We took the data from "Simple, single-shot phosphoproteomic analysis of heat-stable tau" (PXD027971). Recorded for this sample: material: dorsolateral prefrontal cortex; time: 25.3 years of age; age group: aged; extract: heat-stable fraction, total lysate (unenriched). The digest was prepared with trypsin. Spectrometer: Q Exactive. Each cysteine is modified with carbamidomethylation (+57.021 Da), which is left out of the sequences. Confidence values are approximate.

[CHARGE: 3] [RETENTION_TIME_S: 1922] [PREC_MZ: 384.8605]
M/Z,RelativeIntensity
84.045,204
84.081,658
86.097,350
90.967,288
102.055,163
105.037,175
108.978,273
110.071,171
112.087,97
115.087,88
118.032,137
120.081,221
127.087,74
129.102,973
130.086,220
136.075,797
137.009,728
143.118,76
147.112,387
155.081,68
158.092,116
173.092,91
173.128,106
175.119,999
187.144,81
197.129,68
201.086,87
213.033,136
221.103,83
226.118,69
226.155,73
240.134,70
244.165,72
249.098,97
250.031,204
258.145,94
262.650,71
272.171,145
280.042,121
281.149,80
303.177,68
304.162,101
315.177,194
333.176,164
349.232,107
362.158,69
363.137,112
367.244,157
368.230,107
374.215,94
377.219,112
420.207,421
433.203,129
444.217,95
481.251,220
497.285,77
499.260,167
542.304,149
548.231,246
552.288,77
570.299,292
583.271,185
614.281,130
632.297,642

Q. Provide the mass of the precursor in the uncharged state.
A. First m/z − 1.00728, then × 3: 1151.560 Da.

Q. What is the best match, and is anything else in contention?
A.
#1 SRAPSAYSGEK (confidence 99%)

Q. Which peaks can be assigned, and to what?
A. {"immonium E-H2O": 84.05, "immonium K-NH3": 84.08, "immonium E": 102.06, "immonium R-NH3": 112.09, "y_1-H2O+": 129.10, "y_1-NH3+": 130.09, "immonium Y": 136.08, "y_1+": 147.11, "b_3++": 158.09, "y_2-H2O+": 258.15, "b_3+": 315.18, "y_3+": 333.18, "y_4+": 420.21, "b_5-H2O+": 481.25, "b_5+": 499.26, "a_6+": 542.30, "b_6-H2O+": 552.29, "b_6+": 570.30, "y_5+": 583.27}

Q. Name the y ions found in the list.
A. y1, y3, y4 and y5.